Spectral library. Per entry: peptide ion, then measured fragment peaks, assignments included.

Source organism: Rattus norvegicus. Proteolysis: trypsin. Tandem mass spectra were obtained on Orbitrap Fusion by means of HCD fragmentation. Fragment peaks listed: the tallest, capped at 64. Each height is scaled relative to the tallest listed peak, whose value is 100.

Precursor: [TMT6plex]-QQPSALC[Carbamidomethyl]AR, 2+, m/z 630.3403
<peaks>
133.043(8.6) "immonium C(cam)"
158.092(12.9) "y1-NH3+"
173.150(8.6)
175.119(40.1) "y1+"
176.160(9.2)
186.153(7.0)
188.160(10.2)
204.080(8.4) "int. C[Carbamidomethyl]A-CO"
229.129(8.0) "y2-NH3+"
230.170(100.0) "intact tag"
230.176(6.1)
232.075(8.3) "int. C[Carbamidomethyl]A"
238.119(9.5) "int. PSA-H2O"
246.156(10.7) "y2+"
247.197(11.6)
256.129(10.9) "int. PSA"
316.218(10.9)
326.685(15.6)
330.234(40.6) "a1+"
341.218(9.0)
344.213(60.3)
358.229(71.6) "b1+"
362.203(9.3)
367.161(11.5)
369.214(8.8) "int. PSAL"
375.256(15.0)
376.276(15.5)
389.160(26.2) "y3-NH3+"
406.187(8.5) "y3+"
415.287(28.5)
443.282(25.8)
458.293(20.1) "a2+"
480.245(7.0)
486.288(68.0) "b2+"
502.244(6.0) "y4-NH3+"
505.319(6.7)
519.271(8.1) "y4+"
584.836(7.7)
590.307(7.4) "y5+"
621.827(17.5) "parent-NH3++"
652.362(8.6) "b4-H2O+"
670.372(22.7) "b4+"
677.339(9.3) "y6+"
713.414(20.2) "a5+"
720.409(9.0)
741.409(58.7) "b5+"
757.365(18.2) "y7-NH3+"
774.392(86.4) "y7+"
817.461(52.7)
826.498(10.3) "a6+"
854.493(27.7) "b6+"
884.443(7.1) "y8-H2O+"
885.424(13.8) "y8-NH3+"
902.450(32.9) "y8+"
986.527(6.5) "a7+"
1013.480(7.3)
1014.525(9.9) "b7+"
1030.507(20.2)
1084.520(12.5)
1087.529(6.9)
1101.544(62.5)
1102.543(80.3)
1104.554(36.8)
1105.551(40.0)
</peaks>
P(correct): 99%

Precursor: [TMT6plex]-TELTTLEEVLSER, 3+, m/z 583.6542
<peaks>
120.081(5.7)
158.093(10.5) "y1-NH3+"
167.082(9.7)
175.119(57.0) "y1+"
183.113(8.2) "int. LS-H2O"
185.092(9.4)
187.144(17.4) "int. LT-CO"
189.087(5.5) "int. SE-CO"
201.123(10.8) "int. LS"
215.139(15.1) "int. LT"
217.082(11.9) "int. SE"
229.118(5.2) "int. EV"
230.170(13.1) "intact tag"
231.098(7.9) "int. EE-CO"
241.082(13.6) "int. EE-H2O"
243.134(13.7) "int. EL"
259.093(19.9) "int. EE"
269.125(7.8)
287.135(9.4) "y2-NH3+"
304.162(12.7) "y2+"
312.156(5.5)
328.695(9.1)
331.218(13.7) "b1+"
340.151(5.9) "int. EEV-H2O"
356.157(6.7)
358.162(8.0) "int. EEV"
365.222(6.2)
370.214(34.2)
372.177(5.6) "int. LEE"
374.168(23.9) "y3-NH3+"
379.219(31.8)
391.194(68.8) "y3+"
399.751(5.7)
412.759(18.4)
432.266(11.5) "a2+"
435.762(5.4)
460.261(100.0) "b2+"
486.268(5.1) "y4-H2O+"
487.251(9.3) "y4-NH3+"
504.278(96.9) "y4+"
545.351(15.1) "a3+"
573.346(72.9) "b3+"
603.347(68.8) "y5+"
630.367(13.0)
646.398(8.8) "a4+"
656.383(54.5) "b4-H2O+"
674.393(63.6) "b4+"
713.404(12.9)
714.379(12.9) "y6-H2O+"
731.414(17.9)
732.389(78.2) "y6+"
739.420(12.9)
747.446(16.2) "a5+"
757.430(94.3) "b5-H2O+"
775.441(88.0) "b5+"
825.411(6.7)
843.421(19.9) "y7-H2O+"
861.431(83.4) "y7+"
870.514(13.5) "b6-H2O+"
888.525(22.2) "b6+"
974.516(20.9) "y8+"
1017.567(23.5) "b7+"
1075.561(8.5) "y9+"
1146.609(18.1) "b8+"
</peaks>
P(correct): 99%

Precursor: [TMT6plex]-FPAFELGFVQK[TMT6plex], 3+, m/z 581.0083
<peaks>
120.080(94.4) "immonium F"
169.097(3.7) "int. PA"
176.159(3.3)
177.102(9.5) "int. GF-CO"
197.128(2.1)
205.097(3.2) "int. GF"
219.149(9.2)
225.123(4.1)
228.134(2.4) "int. VQ"
230.170(48.5) "intact tag"
230.176(2.4)
243.665(9.2)
244.157(9.2) "y2-NH3++"
248.180(4.6)
252.671(2.9) "y2++"
277.118(7.0) "int. FE"
287.191(6.3)
302.205(4.0) "y3++"
313.244(1.8)
316.165(2.6) "int. PAF"
318.181(1.9) "int. LGF"
349.244(13.9) "a1+"
359.249(1.9) "y1-NH3+"
365.240(2.4)
376.276(68.4) "y1+"
377.239(47.4) "b1+"
400.913(2.9)
406.265(8.7)
411.223(4.3)
424.604(4.4)
433.936(3.1)
434.261(9.5)
445.208(4.5) "int. PAFE"
474.292(7.0) "b2+"
486.324(9.5) "y2-H2O+"
487.308(29.6) "y2-NH3+"
503.332(2.0)
504.335(96.0) "y2+"
509.973(6.1)
517.334(8.4) "a3+"
524.655(2.0)
545.329(58.0) "b3+"
548.315(16.3)
553.334(7.3)
568.366(2.6)
571.367(1.9)
601.388(2.2)
603.403(40.8) "y3+"
615.314(2.3) "int. PAFELG"
664.403(11.6) "a4+"
670.434(3.7)
692.397(46.0) "b4+"
750.471(9.9) "y4+"
793.445(15.7) "a5+"
807.493(18.7) "y5+"
821.440(100.0) "b5+"
821.969(2.1)
906.528(2.3) "a6+"
920.576(3.2) "y6+"
934.524(10.3) "b6+"
973.535(1.9) "b7-H2O+"
991.545(37.7) "b7+"
1110.620(3.9) "a8+"
1138.613(4.5) "b8+"
</peaks>
P(correct): 99%